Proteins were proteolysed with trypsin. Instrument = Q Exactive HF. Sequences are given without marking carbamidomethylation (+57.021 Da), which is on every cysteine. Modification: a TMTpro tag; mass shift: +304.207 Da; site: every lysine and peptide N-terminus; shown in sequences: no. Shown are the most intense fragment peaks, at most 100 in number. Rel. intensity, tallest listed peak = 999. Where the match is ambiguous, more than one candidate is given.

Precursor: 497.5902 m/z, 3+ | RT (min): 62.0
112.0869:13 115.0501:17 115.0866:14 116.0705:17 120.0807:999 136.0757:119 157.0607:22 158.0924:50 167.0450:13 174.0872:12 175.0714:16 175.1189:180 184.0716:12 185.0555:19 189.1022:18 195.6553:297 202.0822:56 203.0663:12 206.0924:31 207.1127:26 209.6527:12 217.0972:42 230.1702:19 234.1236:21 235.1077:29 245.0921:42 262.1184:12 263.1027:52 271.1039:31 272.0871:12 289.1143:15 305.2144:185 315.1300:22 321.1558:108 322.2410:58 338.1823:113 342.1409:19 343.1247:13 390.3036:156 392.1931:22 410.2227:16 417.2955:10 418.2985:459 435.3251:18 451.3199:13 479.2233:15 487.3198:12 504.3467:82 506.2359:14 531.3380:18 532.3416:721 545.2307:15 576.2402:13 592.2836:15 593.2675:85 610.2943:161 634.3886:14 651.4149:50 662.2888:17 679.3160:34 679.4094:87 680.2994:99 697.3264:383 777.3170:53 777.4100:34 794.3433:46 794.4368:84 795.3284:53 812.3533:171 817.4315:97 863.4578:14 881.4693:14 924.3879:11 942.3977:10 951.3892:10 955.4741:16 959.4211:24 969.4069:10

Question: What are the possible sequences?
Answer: INFDSNSAYR
Reliability: 99%

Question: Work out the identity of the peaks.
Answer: y1 +R at 175.1189, y2 +Y at 338.1823, y5 +NSA at 610.2943, y6 +S at 697.3264, y7 +D at 812.3533, y8 +F at 959.4211, b1 +I at 418.2985, b2 +N at 532.3416, b3 +F at 679.4094, b4 +D at 794.4368, b5 +S at 881.4693, y1-NH3 at 158.0924, y2-NH3 at 321.1558, y3-NH3 at 392.1931, y4-NH3 at 479.2233, y5-H2O at 592.2836, y5-NH3 at 593.2675, y6-H2O at 679.3160, y6-NH3 at 680.2994, y7-H2O at 794.3433, y7-NH3 at 795.3284, y8-NH3 at 942.3977, b4-NH3 at 777.4100, b5-H2O at 863.4578, a1 at 390.3036, a2 at 504.3467, a3 at 651.4149, internal-SN-CO at 174.0872, internal-DS-CO at 175.0714, internal-SN-H2O at 184.0716, internal-DS-H2O at 185.0555, internal-SN at 202.0822, internal-DS at 203.0663, internal-AY-CO at 207.1127, internal-NF-CO at 234.1236, internal-AY at 235.1077, internal-NF at 262.1184, internal-FD at 263.1027, internal-SNS-H2O at 271.1039, internal-SNS at 289.1143, immonium R-NH3 at 112.0869, immonium F at 120.0807, immonium Y at 136.0757, intact tag at 305.2144

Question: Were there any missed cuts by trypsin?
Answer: Missed sites: 0.

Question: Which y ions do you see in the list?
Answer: y1, y2, y5, y6, y7 and y8.

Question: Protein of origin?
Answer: Succinate--CoA ligase [ADP-forming] subunit beta, mitochondrial (Sucla2, F1LM47), residues 260 to 269.

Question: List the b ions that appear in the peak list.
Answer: b1, b2, b3, b4 and b5.